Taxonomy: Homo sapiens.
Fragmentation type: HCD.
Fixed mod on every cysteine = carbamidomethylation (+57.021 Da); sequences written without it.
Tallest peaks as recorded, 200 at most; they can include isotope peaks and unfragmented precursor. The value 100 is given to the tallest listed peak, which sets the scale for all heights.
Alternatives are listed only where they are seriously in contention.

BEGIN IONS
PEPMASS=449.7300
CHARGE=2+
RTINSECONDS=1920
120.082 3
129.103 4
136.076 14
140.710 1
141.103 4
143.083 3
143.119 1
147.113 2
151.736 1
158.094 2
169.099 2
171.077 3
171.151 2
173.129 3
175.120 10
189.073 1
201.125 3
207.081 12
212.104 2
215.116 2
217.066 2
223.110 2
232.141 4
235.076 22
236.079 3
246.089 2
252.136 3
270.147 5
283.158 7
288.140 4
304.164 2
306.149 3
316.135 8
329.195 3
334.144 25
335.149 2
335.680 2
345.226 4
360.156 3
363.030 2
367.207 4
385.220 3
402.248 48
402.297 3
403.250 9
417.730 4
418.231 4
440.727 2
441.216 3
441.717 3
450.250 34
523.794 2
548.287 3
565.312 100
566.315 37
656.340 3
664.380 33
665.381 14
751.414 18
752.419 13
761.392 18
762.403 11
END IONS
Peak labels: 175.120 y(1), 232.141 y(2), 345.226 y(3), 402.248 y(4), 565.312 y(5), 283.158 y(5)²⁺, 664.380 y(6), 751.414 y(7), 235.076 b(2), 334.144 b(3), 158.094 y(1)-NH3, 215.116 y(2)-NH3, 385.220 y(4)-NH3, 548.287 y(5)-NH3, 367.207 y(7)-H2O²⁺, 171.077 b(2)-CH4SO, 217.066 b(2)-H2O, 270.147 b(3)-CH4SO, 316.135 b(3)-H2O, 207.081 a(2), 306.149 a(3), 417.730 prec-CH4SO²⁺, 440.727 prec-H2O²⁺, 441.216 prec-NH3²⁺, 136.076 imm Y, 236.079 b(2) isotope, 335.149 b(3) isotope, 403.250 y(4) isotope, 566.315 y(5) isotope, 665.381 y(6) isotope, 752.419 y(7) isotope
Suggested sequence: M(+15.99)SVYGLGR
Confidence: secure
Mods: oxidation on M1; Formula: C38H63N11O12S; Precursor error: +8.5 ppm; Intensity explained: 76%; Backbone bonds with an ion: 7 of 7; Protein: Calponin-3 (CNN3, Q15417); Residues: 258-265; Protein's organism: Homo sapiens; Precursor neutral mass: 897.445 Da; Residues the ladder does not order: none